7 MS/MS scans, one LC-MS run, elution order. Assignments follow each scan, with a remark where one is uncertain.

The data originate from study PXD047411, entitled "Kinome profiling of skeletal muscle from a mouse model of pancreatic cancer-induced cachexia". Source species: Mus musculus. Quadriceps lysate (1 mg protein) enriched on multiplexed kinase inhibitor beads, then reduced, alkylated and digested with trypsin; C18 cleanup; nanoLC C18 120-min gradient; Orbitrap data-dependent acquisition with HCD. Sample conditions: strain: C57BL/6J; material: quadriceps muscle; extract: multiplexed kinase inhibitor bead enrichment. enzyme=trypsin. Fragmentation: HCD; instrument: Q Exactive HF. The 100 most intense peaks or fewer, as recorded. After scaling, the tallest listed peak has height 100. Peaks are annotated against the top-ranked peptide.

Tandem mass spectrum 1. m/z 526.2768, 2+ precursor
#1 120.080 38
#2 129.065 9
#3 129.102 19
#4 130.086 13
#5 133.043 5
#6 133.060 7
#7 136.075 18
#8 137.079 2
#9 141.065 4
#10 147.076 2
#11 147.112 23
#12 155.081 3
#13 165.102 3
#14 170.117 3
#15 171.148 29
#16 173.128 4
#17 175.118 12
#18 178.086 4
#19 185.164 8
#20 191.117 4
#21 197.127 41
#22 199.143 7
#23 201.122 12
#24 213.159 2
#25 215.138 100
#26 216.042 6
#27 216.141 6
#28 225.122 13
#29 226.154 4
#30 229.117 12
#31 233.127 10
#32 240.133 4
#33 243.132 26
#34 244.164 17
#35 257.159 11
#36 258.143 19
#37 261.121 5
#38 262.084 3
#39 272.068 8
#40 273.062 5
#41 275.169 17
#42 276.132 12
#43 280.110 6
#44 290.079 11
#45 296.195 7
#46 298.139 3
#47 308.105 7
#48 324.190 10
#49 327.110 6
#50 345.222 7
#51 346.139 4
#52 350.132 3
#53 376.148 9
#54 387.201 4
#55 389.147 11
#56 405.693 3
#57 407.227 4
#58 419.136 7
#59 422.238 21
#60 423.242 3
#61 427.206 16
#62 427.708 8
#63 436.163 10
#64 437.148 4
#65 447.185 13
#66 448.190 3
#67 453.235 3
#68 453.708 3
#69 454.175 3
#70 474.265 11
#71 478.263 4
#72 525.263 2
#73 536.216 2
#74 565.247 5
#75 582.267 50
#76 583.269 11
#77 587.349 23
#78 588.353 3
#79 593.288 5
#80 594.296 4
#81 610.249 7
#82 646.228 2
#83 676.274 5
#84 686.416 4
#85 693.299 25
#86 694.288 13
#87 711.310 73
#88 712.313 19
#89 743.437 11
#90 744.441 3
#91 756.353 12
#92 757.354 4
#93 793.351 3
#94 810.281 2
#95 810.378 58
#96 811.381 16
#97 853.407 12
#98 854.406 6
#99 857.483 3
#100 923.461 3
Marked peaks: 129.102 [y1-H2O+] | 130.086 [y1-NH3+] | 136.075 [immonium Y] | 137.079 [immonium Y 13C] | 147.112 [y1+] | 171.148 [a2+] | 199.143 [b2+] | 226.154 [y2-H2O+] | 244.164 [y2+] | 296.195 [b3+] | 407.227 [y3+] | 427.206 [y7++] | 427.708 [y7++ 13C] | 478.263 [y4+] | 593.288 [y5+] | 594.296 [y5+ 13C] | 756.353 [y6+] | 757.354 [y6+ 13C] | 853.407 [y7+] | 854.406 [y7+ 13C]
Proposed peptide: VVPYDAYPK
Probability correct: 95%
Could also be: none

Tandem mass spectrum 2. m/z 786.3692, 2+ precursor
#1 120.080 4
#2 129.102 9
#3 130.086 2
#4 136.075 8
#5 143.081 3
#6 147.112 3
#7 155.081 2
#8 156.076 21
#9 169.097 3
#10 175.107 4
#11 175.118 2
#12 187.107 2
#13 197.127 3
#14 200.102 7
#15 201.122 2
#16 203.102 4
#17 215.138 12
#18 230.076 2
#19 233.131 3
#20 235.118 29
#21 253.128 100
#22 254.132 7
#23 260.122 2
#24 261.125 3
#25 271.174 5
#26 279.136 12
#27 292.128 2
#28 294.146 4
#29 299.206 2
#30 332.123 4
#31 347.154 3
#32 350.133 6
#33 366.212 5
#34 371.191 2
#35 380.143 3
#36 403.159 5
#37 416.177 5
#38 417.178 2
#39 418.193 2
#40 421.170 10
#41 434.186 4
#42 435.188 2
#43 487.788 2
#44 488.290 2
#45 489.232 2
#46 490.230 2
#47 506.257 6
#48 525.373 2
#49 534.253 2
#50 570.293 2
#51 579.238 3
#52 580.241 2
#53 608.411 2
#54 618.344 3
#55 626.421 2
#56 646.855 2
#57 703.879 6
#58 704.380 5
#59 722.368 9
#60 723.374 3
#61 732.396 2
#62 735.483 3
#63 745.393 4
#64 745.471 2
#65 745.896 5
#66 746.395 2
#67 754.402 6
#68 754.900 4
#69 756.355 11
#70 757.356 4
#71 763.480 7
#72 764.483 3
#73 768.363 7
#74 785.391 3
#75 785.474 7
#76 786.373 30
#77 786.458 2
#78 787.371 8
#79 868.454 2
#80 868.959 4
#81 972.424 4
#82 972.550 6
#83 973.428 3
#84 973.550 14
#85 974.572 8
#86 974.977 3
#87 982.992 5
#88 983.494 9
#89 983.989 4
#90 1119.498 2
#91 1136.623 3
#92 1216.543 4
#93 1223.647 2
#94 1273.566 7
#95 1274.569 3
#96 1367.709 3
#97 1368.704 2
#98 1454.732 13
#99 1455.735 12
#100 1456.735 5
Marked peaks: 120.080 [immonium F] | 129.102 [y1-H2O+] | 130.086 [y1-NH3+] | 136.075 [immonium Y] | 143.081 [b2+] | 147.112 [y1+] | 200.102 [b3+] | 756.355 [y6+] | 757.356 [y6+ 13C] | 786.373 [precursor++] | 972.424 [y8+] | 973.428 [y8+ 13C] | 1119.498 [y9+] | 1216.543 [y10+] | 1273.566 [y11+] | 1274.569 [y11+ 13C]
Proposed peptide: AAGVGPFSEPSDFYK
Probability correct: 90%
Could also be: none

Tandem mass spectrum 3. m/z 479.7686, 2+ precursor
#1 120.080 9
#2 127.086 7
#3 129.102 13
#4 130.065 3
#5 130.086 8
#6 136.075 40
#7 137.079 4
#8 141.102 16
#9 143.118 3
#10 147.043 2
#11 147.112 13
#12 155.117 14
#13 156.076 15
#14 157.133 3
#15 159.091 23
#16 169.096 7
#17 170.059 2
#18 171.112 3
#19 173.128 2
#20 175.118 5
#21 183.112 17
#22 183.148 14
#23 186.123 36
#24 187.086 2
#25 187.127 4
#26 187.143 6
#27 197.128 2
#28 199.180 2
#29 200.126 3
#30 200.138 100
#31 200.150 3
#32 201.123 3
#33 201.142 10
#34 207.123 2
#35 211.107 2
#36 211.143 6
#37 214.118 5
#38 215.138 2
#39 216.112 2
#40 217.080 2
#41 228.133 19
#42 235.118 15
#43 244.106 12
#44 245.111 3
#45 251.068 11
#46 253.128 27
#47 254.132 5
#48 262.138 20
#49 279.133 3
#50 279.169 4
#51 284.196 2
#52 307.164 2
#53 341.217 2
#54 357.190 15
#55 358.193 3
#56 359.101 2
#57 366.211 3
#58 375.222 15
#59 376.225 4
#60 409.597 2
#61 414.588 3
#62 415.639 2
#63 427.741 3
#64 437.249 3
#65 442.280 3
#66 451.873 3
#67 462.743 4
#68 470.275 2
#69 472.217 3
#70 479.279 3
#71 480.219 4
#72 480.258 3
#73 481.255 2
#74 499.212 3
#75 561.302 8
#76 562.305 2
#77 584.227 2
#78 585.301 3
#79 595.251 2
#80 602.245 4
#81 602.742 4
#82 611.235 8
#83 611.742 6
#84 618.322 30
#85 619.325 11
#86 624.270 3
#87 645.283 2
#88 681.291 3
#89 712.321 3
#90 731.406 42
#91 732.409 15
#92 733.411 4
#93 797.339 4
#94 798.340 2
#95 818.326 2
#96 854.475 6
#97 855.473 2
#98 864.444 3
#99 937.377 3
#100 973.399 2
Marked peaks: 129.102 [y1-H2O+] | 130.086 [y1-NH3+] | 147.112 [y1+] | 159.091 [immonium W] | 200.138 [a2+] | 201.142 [a2+ 13C] | 211.107 [b2-NH3+] | 228.133 [b2+] | 262.138 [y2+] | 284.196 [int. IIG] | 341.217 [b3+] | 357.190 [int. IGW] | 358.193 [int. IGW 13C] | 375.222 [y3+] | 376.225 [y3+ 13C] | 470.275 [int. IIGW] | 472.217 [int. GWLD] | 561.302 [y4+] | 562.305 [y4+ 13C] | 618.322 [y5+] | 619.325 [y5+ 13C] | 731.406 [y6+] | 732.409 [y6+ 13C] | 733.411 [y6+ 13C2]
Proposed peptide: NIIGWLDK
Probability correct: 99%
Could also be: none

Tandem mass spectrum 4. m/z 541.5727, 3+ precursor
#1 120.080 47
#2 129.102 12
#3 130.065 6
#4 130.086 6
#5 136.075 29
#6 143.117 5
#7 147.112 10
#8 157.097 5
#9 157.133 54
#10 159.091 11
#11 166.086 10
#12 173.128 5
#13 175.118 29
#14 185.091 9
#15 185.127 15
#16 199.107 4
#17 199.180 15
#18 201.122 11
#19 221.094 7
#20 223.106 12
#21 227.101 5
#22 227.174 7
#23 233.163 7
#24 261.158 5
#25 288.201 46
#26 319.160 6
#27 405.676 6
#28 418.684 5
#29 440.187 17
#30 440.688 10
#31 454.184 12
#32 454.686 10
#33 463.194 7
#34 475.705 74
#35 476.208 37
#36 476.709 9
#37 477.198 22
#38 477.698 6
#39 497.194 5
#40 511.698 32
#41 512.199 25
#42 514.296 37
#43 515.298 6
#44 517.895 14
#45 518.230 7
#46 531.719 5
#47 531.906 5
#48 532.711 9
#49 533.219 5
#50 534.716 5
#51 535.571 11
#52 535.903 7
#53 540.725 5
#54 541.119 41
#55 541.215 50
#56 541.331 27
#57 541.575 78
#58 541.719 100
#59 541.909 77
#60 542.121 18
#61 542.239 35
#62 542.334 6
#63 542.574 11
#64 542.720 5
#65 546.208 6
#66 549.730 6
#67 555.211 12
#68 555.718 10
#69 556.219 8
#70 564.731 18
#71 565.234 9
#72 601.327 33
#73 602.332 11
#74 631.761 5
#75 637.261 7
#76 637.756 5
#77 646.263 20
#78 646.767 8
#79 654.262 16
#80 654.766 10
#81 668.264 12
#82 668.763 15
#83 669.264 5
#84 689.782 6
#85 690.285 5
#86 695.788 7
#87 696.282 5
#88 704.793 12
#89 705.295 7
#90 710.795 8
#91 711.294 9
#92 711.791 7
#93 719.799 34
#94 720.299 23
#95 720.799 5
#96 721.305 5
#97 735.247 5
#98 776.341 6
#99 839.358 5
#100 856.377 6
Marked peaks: 120.080 [immonium F] | 136.075 [immonium Y] | 157.133 [a2+] | 175.118 [y1+] | 185.127 [b2+] | 288.201 [y2+] | 514.296 [y4+] | 515.298 [y4+ 13C] | 517.895 [y12+++] | 518.230 [y12+++ 13C] | 535.571 [precursor-H2O+++] | 535.903 [precursor-H2O+++ 13C] | 541.575 [precursor+++] | 541.909 [precursor+++ 13C] | 542.239 [precursor+++ 13C2] | 542.574 [precursor+++ 13C3] | 564.731 [y9++] | 565.234 [y9++ 13C] | 601.327 [y5+] | 602.332 [y5+ 13C] | 637.261 [y10-H2O++] | 646.263 [y10++] | 646.767 [y10++ 13C] | 710.795 [y11-H2O++] | 711.294 [y11-H2O++ 13C] | 711.791 [y11-H2O++ 13C2] | 719.799 [y11++] | 720.299 [y11++ 13C] | 720.799 [y11++ 13C2] | 721.305 [y11++ 13C3] | 776.341 [y12++]
Proposed peptide: ALFYPYNDSPELR with a calcium ion in place of two protons (+37.947 Da); the site is not settled
Probability correct: 90%
Could also be: none

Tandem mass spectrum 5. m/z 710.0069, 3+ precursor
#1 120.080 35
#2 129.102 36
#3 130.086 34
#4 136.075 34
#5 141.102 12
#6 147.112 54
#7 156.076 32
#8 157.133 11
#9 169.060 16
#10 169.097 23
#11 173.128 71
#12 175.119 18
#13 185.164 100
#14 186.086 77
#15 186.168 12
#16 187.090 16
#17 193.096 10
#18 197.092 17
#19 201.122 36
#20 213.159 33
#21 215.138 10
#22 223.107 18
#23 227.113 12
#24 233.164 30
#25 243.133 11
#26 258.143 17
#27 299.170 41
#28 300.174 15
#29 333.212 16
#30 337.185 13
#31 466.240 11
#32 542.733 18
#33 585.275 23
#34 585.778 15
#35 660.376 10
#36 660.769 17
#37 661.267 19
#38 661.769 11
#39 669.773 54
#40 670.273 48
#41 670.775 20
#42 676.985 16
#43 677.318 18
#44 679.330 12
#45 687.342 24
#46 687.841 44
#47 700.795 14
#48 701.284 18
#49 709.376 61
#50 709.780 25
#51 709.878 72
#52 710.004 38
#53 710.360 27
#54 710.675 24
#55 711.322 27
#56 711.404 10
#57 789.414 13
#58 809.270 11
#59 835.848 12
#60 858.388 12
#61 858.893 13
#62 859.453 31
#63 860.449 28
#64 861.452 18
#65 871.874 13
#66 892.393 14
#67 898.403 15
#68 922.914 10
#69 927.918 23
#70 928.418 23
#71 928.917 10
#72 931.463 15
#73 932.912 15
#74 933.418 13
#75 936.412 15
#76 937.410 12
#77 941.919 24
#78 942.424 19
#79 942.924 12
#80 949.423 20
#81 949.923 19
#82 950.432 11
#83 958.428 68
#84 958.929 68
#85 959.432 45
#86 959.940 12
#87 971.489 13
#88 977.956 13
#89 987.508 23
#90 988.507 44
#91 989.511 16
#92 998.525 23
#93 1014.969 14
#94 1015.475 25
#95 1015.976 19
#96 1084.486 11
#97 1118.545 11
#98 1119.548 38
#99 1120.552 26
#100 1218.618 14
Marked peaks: 129.102 [y1-H2O+] | 130.086 [y1-NH3+] | 136.075 [immonium Y] | 147.112 [y1+] | 185.164 [a2+] | 186.168 [a2+ 13C] | 213.159 [b2+] | 258.143 [y5-H2O++] | 333.212 [y3+] | 466.240 [y9++] | 676.985 [y19+++] | 677.318 [y19+++ 13C] | 710.004 [precursor+++] | 858.388 [y16++] | 858.893 [y16++ 13C] | 922.914 [y17++] | 931.463 [y9+] | 949.423 [y18-H2O++] | 949.923 [y18-H2O++ 13C] | 950.432 [y18-H2O++ 13C2] | 958.428 [y18++] | 958.929 [y18++ 13C] | 959.432 [y18++ 13C2] | 959.940 [y18++ 13C3] | 1014.969 [y19++] | 1015.475 [y19++ 13C] | 1015.976 [y19++ 13C2] | 1084.486 [b10+]
Proposed peptide: VLAENEYGIGLPAETAESVK, carrying a potassium ion in place of a proton (+37.956 Da) at an undetermined site
Probability correct: 40%
Could also be: none

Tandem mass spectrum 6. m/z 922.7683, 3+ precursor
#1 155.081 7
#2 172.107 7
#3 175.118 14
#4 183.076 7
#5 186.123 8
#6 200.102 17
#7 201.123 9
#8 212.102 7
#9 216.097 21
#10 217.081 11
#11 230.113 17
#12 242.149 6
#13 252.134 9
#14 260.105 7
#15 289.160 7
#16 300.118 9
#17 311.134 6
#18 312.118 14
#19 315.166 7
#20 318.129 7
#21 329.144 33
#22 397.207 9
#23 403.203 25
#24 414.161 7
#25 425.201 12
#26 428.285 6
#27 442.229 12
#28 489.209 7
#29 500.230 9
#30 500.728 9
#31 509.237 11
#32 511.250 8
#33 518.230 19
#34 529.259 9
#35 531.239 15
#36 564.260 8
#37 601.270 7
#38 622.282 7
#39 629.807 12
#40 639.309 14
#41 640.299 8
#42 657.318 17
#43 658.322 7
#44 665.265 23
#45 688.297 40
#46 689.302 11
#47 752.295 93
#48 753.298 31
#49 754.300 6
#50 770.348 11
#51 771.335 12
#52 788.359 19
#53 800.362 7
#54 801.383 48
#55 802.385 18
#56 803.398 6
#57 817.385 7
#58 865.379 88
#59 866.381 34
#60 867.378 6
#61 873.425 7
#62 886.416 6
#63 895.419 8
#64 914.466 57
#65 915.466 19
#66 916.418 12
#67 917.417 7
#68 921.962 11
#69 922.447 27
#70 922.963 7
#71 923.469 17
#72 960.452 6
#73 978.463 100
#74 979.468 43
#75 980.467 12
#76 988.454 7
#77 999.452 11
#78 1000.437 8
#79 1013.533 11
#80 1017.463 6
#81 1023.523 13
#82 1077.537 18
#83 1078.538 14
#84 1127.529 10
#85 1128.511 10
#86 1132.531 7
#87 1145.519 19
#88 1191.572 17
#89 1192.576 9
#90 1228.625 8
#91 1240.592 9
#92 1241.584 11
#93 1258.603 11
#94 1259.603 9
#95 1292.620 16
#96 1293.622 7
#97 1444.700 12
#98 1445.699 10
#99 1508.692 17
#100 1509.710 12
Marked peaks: 172.107 [a2+] | 175.118 [y1+] | 183.076 [b2-NH3+] | 200.102 [b2+] | 201.123 [int. LS] | 212.102 [int. QT-H2O] | 216.097 [int. SQ] | 217.081 [int. SE] | 230.113 [int. QT] | 242.149 [int. QI] | 260.105 [int. QM] | 289.160 [y2+] | 300.118 [int. SET-H2O] | 311.134 [b3-H2O+] | 312.118 [b3-NH3+] | 315.166 [int. TNV] | 318.129 [int. SET] | 329.144 [b3+] | 403.203 [y3+] | 425.201 [b4-NH3+] | 442.229 [b4+] | 489.209 [int. QMQT] | 511.250 [b5-H2O+] | 518.230 [y4+] | 529.259 [b5+] | 601.270 [y5-CH4SO+] | 639.309 [b6-H2O+] | 657.318 [b6+] | 658.322 [b6+ 13C] | 665.265 [y5+] | 688.297 [y6-CH4SO+] | 689.302 [y6-CH4SO+ 13C] | 752.295 [y6+] | 753.298 [y6+ 13C] | 754.300 [y6+ 13C2] | 770.348 [b7-H2O+] | 771.335 [b7-NH3+] | 788.359 [b7+] | 801.383 [y7-CH4SO+] | 802.385 [y7-CH4SO+ 13C] | 865.379 [y7+] | 866.381 [y7+ 13C] | 867.378 [y7+ 13C2] | 914.466 [y8-CH4SO+] | 915.466 [y8-CH4SO+ 13C] | 916.418 [b8+] | 917.417 [b8+ 13C] | 960.452 [y8-H2O+] | 978.463 [y8+] | 979.468 [y8+ 13C] | 980.467 [y8+ 13C2] | 999.452 [b9-H2O+] | 1000.437 [b9-NH3+] | 1013.533 [y9-CH4SO+] | 1017.463 [b9+] | 1077.537 [y9+] | 1078.538 [y9+ 13C] | 1145.519 [b10+] | 1191.572 [y10+] | 1192.576 [y10+ 13C] | 1228.625 [y11-CH4SO+] | 1240.592 [b11-H2O+] | 1241.584 [b11-NH3+] | 1258.603 [b11+] | 1259.603 [b11+ 13C] | 1292.620 [y11+] | 1293.622 [y11+ 13C] | 1444.700 [y13-CH4SO+] | 1445.699 [y13-CH4SO+ 13C] | 1508.692 [y13+]
Proposed peptide: QAELSQMQTQISETNVILSM[+15.9949]DNNR
Probability correct: 99%
Could also be: none

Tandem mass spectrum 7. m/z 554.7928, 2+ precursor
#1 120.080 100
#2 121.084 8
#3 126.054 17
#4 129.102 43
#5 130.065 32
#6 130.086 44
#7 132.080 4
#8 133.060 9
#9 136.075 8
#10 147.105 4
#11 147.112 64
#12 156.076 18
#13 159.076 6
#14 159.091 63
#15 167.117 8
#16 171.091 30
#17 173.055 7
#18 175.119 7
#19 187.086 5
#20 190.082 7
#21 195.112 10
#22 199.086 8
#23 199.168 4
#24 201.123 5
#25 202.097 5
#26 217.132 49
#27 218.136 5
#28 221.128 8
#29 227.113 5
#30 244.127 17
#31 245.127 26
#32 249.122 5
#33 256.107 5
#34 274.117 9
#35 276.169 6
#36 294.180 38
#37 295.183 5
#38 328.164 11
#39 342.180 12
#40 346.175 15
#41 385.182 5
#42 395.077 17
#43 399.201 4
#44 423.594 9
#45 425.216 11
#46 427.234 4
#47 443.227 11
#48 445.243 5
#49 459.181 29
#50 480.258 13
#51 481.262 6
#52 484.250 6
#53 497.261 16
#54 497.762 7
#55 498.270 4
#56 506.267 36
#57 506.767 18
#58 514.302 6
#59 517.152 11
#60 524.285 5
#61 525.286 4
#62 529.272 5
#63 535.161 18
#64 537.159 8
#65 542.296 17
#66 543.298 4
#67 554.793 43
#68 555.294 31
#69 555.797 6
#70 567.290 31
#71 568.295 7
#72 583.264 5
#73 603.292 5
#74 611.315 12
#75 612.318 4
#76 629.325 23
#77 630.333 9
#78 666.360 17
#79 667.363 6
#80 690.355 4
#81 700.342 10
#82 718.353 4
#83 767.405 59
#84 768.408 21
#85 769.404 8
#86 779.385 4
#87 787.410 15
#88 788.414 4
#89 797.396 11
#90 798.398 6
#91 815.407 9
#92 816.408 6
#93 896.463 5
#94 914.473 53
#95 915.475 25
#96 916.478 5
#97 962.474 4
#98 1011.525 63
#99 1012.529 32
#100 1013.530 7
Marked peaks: 120.080 [immonium F] | 121.084 [immonium F 13C] | 129.102 [y1-H2O+] | 130.086 [y1-NH3+] | 147.112 [y1+] | 159.091 [immonium W] | 167.117 [a2+] | 195.112 [b2+] | 201.123 [int. TV] | 217.132 [int. PF-CO] | 218.136 [int. PF-CO 13C] | 221.128 [int. FT-CO] | 245.127 [int. PF] | 249.122 [int. FT] | 256.107 [int. SW-H2O] | 274.117 [int. SW] | 276.169 [y2-H2O+] | 294.180 [y2+] | 295.183 [y2+ 13C] | 328.164 [int. PFT-H2O] | 342.180 [b3+] | 346.175 [int. PFT] | 425.216 [b4-H2O+] | 443.227 [b4+] | 445.243 [int. PFTV] | 480.258 [y3+] | 481.262 [y3+ 13C] | 497.261 [y8-H2O++] | 497.762 [y8-H2O++ 13C] | 506.267 [y8++] | 506.767 [y8++ 13C] | 514.302 [a5+] | 524.285 [b5-H2O+] | 542.296 [b5+] | 543.298 [b5+ 13C] | 554.793 [precursor++] | 555.294 [precursor++ 13C] | 555.797 [precursor++ 13C2] | 567.290 [y4+] | 568.295 [y4+ 13C] | 611.315 [b6-H2O+] | 612.318 [b6-H2O+ 13C] | 629.325 [b6+] | 630.333 [b6+ 13C] | 666.360 [y5+] | 667.363 [y5+ 13C] | 718.353 [int. PFTVSW] | 767.405 [y6+] | 768.408 [y6+ 13C] | 769.404 [y6+ 13C2] | 787.410 [a7+] | 788.414 [a7+ 13C] | 797.396 [b7-H2O+] | 798.398 [b7-H2O+ 13C] | 815.407 [b7+] | 816.408 [b7+ 13C] | 896.463 [y7-H2O+] | 914.473 [y7+] | 915.475 [y7+ 13C] | 916.478 [y7+ 13C2] | 962.474 [b8+] | 1011.525 [y8+] | 1012.529 [y8+ 13C] | 1013.530 [y8+ 13C2]
Proposed peptide: PPFTVSWFK
Probability correct: 99%
Could also be: none